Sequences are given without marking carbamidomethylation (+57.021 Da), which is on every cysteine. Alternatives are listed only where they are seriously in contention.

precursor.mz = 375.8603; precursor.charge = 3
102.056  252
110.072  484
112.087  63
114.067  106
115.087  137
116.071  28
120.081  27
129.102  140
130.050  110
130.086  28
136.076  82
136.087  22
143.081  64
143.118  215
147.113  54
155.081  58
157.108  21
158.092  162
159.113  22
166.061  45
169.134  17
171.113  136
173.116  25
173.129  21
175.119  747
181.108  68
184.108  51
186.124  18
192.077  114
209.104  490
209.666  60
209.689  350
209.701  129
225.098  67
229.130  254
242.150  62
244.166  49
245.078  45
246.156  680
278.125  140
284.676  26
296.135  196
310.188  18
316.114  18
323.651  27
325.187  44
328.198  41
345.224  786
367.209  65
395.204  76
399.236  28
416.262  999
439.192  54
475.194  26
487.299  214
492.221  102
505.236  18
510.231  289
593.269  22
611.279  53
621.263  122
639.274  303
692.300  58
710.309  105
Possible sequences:
1. AHSVDEAAVAR - confident
Calculated monoisotopic mass: 1124.5574 Da | Mass error: +1.5 ppm | Cleavages seen: 9 of 10 | Neutral mass: 1124.559 Da | Order not fixed by the main ion series: A1-H2
Fragment assignments: immonium E at 102.056, immonium H at 110.072, immonium R-NH3 at 112.087, int AA-CO at 115.087, int AA at 143.081, int AV-CO at 143.118, y1-H2O at 157.108, y1-NH3 at 158.092, int AV at 171.113, y3(2+) at 173.116, y1 at 175.119, a2 at 181.108, b2 at 209.104, int HS at 225.098, y2-NH3 at 229.130, int AAV at 242.150, int DE at 245.078, y2 at 246.156, b3-H2O at 278.125, b3 at 296.135, int DEA at 316.114, y3-NH3 at 328.198, y3 at 345.224, a4 at 367.209, b4 at 395.204, y4-NH3 at 399.236, y4 at 416.262, int HSVD at 439.192, y5 at 487.299, b5-H2O at 492.221, b5 at 510.231, a6 at 611.279, b6-H2O at 621.263, b6 at 639.274, b7-H2O at 692.300, b7 at 710.309

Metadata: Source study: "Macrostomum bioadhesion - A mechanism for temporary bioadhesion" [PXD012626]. The sample was sourced from Macrostomum lignano. Sample conditions: strain: DV1; material: tail tissue; extract: deglycosylated. Peptides were generated by digestion with trypsin. The instrument was Q Exactive, and the fragmentation method was HCD.